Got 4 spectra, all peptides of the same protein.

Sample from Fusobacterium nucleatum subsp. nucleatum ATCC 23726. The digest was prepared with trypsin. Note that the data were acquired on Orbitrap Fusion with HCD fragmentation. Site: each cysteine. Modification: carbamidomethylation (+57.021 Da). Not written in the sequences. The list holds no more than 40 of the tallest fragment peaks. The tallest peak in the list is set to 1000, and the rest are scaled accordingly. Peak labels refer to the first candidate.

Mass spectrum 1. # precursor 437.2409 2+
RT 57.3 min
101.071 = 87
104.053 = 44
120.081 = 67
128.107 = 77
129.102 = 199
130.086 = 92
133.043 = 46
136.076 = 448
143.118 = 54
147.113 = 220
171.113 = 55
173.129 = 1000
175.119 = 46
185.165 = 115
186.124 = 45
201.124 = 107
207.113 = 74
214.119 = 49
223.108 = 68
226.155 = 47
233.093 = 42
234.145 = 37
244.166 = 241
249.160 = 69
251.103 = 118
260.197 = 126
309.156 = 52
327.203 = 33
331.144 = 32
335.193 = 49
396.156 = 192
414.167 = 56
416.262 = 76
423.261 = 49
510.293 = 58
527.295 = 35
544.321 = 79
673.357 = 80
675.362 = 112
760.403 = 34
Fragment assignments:
147.113  y1 +K
260.197  y2 +I
423.261  y3 +Y
510.293  y4 +S
673.357  y5 +Y
201.124  b2 +TV
129.102  y1-H2O
130.086  y1-NH3
173.129  a2
223.108  int(YS-CO)
233.093  int(YS-H2O)
251.103  int(YS)
396.156  int(YSY-H2O)
414.167  int(YSY)
136.076  imm(Y)
Candidate sequences:
#1 TVYSYIK: high, 99%

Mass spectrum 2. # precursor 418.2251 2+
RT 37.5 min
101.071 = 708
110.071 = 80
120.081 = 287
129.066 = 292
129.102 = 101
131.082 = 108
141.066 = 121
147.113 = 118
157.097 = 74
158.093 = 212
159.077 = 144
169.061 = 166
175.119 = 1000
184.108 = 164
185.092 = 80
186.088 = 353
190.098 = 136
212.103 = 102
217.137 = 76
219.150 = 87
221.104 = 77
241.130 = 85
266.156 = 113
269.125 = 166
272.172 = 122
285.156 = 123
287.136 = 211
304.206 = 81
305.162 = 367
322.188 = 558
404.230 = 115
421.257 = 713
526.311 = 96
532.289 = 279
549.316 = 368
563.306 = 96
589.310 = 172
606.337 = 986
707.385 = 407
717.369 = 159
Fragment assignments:
175.119  y1 +R
322.188  y2 +F
421.257  y3 +V
549.316  y4 +Q
606.337  y5 +G
707.385  y6 +T
129.066  b2 +GA
287.136  b4 +TG
158.093  y1-NH3
305.162  y2-NH3
404.230  y3-NH3
532.289  y4-NH3
589.310  y5-NH3
212.103  b3-H2O
269.125  b4-H2O
101.071  a2
131.082  int(TG-CO)
141.066  int(TG-H2O)
159.077  int(TG)
186.088  int(GQ)
285.156  int(GQV)
120.081  imm(F)
Candidate sequences:
#1 GATGQVFR: high, 99%

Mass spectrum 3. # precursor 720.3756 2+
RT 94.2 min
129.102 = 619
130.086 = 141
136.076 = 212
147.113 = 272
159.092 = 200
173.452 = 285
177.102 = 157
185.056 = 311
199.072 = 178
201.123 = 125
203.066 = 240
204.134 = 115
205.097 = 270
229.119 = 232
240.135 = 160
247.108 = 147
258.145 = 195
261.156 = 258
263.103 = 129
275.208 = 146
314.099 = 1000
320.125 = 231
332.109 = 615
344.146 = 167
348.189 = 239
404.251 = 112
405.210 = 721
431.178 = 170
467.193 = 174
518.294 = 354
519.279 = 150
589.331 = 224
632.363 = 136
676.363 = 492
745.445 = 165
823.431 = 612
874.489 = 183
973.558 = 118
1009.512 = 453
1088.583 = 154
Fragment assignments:
147.113  y1 +K
275.208  y2 +K
404.251  y3 +E
519.279  y4 +D
632.363  y5 +L
745.445  y6 +I
874.489  y7 +E
973.558  y8 +V
1088.583  y9 +D
205.097  b2 +FG
467.193  b4 +FD
129.102  y1-H2O
130.086  y1-NH3
177.102  a2
320.125  int(GFD)
344.146  int(DVE)
Candidate sequences:
#1 FGFDVEILDEKK: high, 99%
Likely interfering peptide: DSEVWFSAIGSGGK, charge 2, m/z 720.34; its peaks: b2 203.066, y2 204.134, y3 261.156, b3 332.109, y4 348.189, y5 405.210, b4 431.178, y6 518.294, y7 589.331, y8 676.363, y9 823.431, y10 1009.512

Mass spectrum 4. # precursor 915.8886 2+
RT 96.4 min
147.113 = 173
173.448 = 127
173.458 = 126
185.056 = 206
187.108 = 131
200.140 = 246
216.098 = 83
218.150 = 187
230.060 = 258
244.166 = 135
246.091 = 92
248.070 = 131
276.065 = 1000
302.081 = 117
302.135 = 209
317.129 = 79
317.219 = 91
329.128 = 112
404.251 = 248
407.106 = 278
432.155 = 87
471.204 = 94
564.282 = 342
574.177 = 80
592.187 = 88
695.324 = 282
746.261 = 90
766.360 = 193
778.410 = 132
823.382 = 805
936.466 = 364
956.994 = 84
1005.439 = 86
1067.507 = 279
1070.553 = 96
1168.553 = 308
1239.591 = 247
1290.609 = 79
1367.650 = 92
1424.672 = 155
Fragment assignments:
147.113  y1 +K
218.150  y2 +A
317.219  y3 +V
404.251  y4 +S
564.282  y5 +C
695.324  y6 +M
766.360  y7 +A
823.382  y8 +G
936.466  y9 +I
1067.507  y10 +M
1168.553  y11 +T
1239.591  y12 +A
1367.650  y14 +GA
1424.672  y15 +G
276.065  b2 +CD
407.106  b3 +M
592.187  b6 +GGA
200.140  y2-H2O
574.177  b6-H2O
746.261  b8-H2O
248.070  a2
187.108  int(SV)
246.091  int(MGG)
317.129  int(MGGA)
Candidate sequences:
#1 CDMGGAATMIGAMCSVAK: high, 99%

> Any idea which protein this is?
Probable cytosol aminopeptidase (pepA, Q8RHT8).

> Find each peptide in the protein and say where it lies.
FGFDVEILDEKK (191-202), CDMGGAATMIGAMCSVAK (266-283), GATGQVFR (460-467), TVYSYIK (468-474).

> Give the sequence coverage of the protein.
They cover 9% of the protein, 45 of its 478 residues.